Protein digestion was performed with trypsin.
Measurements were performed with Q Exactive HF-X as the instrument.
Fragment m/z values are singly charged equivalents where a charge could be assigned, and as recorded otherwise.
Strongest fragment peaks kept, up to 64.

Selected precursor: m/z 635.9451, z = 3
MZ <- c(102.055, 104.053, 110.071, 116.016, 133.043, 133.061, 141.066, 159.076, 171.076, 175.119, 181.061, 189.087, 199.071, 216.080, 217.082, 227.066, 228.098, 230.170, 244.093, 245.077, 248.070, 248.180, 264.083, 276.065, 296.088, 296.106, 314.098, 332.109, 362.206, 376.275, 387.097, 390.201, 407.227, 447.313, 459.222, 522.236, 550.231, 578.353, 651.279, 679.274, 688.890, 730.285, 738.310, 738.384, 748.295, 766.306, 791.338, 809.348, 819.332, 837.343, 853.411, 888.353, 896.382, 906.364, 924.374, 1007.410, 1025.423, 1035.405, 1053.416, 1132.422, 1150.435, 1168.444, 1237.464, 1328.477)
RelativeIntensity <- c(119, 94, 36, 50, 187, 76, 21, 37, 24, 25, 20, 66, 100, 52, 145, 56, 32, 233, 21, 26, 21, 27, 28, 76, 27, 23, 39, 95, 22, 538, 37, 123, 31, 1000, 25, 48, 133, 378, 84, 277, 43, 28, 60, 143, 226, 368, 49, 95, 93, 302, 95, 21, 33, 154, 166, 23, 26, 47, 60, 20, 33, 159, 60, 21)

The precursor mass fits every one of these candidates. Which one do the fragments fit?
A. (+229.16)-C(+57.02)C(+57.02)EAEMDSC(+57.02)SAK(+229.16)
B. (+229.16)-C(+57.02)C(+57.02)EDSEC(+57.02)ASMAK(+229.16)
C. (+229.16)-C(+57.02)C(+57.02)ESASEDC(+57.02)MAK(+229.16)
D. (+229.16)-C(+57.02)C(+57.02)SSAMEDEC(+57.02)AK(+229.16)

Option: C; peptide: (+229.16)-C(+57.02)C(+57.02)ESASEDC(+57.02)MAK(+229.16).

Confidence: 99%
Explained peaks: imm. E (102.055); imm. M (104.053); imm. C(cam) (133.043); int. SA-H2O (141.066); int. SA (159.076); int. ES-CO (189.087); int. ES-H2O (199.071); int. ES (217.082); int. ED-H2O (227.066); intact tag (230.170); int. ED (245.077); int. DC(+57.02)-CO (248.070); int. DC(+57.02) (276.065); int. SED-H2O (314.098); int. SED (332.109); a1 (362.206); y1 (376.275); b1 (390.201); y2 (447.313); a2 (522.236); b2 (550.231); y3 (578.353); a3 (651.279); b3 (679.274); a4 (738.310); y4 (738.384); b4-H2O (748.295); b4 (766.306); a5 (809.348); b5-H2O (819.332); b5 (837.343); y5 (853.411); a6 (896.382); b6-H2O (906.364); b6 (924.374); a7 (1025.423); b7-H2O (1035.405); b7 (1053.416); b8-H2O (1150.435); b8 (1168.444); b9 (1328.477)